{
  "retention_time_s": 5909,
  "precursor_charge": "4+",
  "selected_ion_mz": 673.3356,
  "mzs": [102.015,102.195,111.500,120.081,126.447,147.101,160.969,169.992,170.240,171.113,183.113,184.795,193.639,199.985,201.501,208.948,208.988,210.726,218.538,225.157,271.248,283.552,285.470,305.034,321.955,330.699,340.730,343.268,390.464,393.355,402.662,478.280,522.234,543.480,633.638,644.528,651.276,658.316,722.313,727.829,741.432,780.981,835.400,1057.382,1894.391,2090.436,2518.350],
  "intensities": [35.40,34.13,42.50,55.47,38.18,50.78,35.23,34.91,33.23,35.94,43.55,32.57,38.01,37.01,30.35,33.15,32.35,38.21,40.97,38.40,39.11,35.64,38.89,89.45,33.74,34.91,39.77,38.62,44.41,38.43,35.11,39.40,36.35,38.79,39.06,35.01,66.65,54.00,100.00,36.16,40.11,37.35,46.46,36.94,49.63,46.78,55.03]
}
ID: ESIAQIAAISAADEEVGSLIAEAM(ox)ER
Probability: 60%
Could also be: other (confidence 40%)
Precursor neutral mass: 2689.313 Da
Matched peaks:
| m/z | ion |
|---|---|
| 522.23 | y4 |
| 651.28 | y5 |
| 722.31 | y6 |
| 835.40 | y7 |
| 658.32 | y6-CH4SO |

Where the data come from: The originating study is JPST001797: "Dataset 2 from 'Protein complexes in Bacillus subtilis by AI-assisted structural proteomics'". The sample material stems from Bacillus subtilis subsp. subtilis str. 168. Sample details: strain: 168; material: cell debris (insoluble fraction); treatment: in-cell crosslinking with DSSO; fraction: SCX 7, SEC 7. The peptides come from proteins digested with trypsin. The data come from Q Exactive HF.